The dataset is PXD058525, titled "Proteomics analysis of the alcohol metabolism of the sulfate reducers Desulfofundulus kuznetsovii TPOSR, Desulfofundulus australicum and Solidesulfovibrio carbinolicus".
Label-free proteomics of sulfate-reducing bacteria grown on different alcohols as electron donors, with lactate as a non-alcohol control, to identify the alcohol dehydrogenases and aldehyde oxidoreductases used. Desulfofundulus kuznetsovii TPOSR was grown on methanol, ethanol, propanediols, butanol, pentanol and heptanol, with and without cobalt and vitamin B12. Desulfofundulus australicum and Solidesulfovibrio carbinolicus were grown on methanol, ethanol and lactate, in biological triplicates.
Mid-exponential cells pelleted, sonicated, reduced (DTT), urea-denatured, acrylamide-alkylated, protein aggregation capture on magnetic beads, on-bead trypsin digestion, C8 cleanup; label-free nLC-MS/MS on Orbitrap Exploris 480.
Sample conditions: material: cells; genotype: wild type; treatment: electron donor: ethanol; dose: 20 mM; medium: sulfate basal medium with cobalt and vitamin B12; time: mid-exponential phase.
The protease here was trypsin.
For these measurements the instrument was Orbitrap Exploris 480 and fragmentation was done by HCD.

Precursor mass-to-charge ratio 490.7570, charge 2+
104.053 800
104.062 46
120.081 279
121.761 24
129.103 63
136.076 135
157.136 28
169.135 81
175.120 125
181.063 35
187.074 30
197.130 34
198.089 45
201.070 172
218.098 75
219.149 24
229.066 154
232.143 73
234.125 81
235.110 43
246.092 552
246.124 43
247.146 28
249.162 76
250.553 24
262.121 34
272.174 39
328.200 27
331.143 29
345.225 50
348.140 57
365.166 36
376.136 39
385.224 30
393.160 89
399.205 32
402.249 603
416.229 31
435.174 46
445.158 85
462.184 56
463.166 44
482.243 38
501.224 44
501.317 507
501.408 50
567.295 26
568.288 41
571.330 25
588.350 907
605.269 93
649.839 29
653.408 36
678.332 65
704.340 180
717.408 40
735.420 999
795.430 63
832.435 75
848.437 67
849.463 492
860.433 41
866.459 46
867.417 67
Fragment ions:
y1 175.120
y2 232.143
y3 345.225
y4 402.249
y5 501.317
y6 588.350
y7 735.420
y8 849.463
b2 246.092
b3 393.160
y3-NH3 328.200
y4-NH3 385.224
y7-H2O 717.408
y8-NH3 832.435
y8-H2O²⁺ 416.229
b2-NH3 229.066
b3-NH3 376.136
b4-H2O 462.184
b4-NH3 463.166
a2 218.098
a3 365.166
precursor-NH3²⁺ 482.243
NF-CO internal 234.125
FS internal 235.110
NF internal 262.121
imm(M) 104.053
imm(F) 120.081
Proposed sequence: MNFSVGLGR [99%]
Error: +8.7 ppm; Explained intensity: 75%; Cleavages seen: 8 of 8; Source protein: cytochrome-c3 hydrogenase (C3Y92_13765, A0A4P6HM32); Location: 1-9; Order not shown by the fragments: none